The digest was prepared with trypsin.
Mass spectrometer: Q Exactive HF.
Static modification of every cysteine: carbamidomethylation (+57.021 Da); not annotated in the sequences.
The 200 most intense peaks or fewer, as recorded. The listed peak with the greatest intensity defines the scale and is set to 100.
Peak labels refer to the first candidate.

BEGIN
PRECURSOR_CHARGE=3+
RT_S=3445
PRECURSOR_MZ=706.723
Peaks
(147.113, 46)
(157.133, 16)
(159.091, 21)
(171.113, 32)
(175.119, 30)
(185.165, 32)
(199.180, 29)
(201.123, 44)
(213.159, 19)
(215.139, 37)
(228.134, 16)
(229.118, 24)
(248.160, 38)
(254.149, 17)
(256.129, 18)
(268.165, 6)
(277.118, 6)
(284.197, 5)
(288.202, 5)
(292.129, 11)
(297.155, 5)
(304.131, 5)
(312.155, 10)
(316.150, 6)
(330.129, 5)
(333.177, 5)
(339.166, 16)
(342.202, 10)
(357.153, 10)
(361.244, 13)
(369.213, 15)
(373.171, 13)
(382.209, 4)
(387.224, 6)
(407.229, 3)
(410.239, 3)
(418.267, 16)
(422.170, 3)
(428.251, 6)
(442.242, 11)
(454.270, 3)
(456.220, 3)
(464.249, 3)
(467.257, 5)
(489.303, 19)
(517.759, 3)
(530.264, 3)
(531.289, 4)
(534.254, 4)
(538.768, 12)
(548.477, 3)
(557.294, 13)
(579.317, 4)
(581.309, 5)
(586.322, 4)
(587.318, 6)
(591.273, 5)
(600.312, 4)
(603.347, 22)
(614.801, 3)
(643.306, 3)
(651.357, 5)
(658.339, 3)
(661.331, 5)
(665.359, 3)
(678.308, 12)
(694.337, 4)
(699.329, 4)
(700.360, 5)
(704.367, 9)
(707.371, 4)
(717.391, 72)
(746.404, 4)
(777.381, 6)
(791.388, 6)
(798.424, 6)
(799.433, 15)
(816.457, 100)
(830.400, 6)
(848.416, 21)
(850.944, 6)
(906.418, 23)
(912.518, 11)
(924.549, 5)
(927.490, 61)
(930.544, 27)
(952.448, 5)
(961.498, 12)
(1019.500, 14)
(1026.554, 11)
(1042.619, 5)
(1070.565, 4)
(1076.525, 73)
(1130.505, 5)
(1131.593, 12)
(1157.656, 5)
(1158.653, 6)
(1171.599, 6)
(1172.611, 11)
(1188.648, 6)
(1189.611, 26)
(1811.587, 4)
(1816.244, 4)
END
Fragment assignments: 816.457 (y8), 1076.525 (b10), 717.391 (y7), 927.490 (b18-NH3²⁺), 147.113 (y1), 201.123 (y4-NH3²⁺), 248.160 (y2), 215.139 (int(IT)), 185.165 (int(LV-CO)), 171.113 (b2), 1189.611 (b11), 229.118 (int(ID)), 603.347 (y6), 848.416 (b8), 213.159 (int(LV)), 489.303 (y5), 418.267 (y4), 799.433 (y8-NH3), 373.171 (int(GSID)), 557.294 (b5), 361.244 (y3), 538.768 (b10²⁺), 961.498 (b9), 292.129 (int(FGS)), 912.518 (y9-NH3), 342.202 (int(IDI)), 357.153 (int(NNAG)), 704.367 (b6), 277.118 (int(EF)), 316.150 (int(SID)), 850.944 (b16²⁺), 428.251 (b4), 1158.653 (y11 isotope), 830.400 (b8-H2O), 1171.599 (b11-H2O), 1157.656 (y11), 700.360 (y7-NH3), 1042.619 (y10), 586.322 (y6-NH3), 534.254 (int(KEEF)), 410.239 (b4-H2O)
Proposed sequence: AVKEEFGSIDILVNNAGITK - 99%
Intensity explained: 63%; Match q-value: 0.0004; Neutral mass: 2117.147 Da; Residues whose order the peaks leave open: A1-V2, K3-E4, G7-S8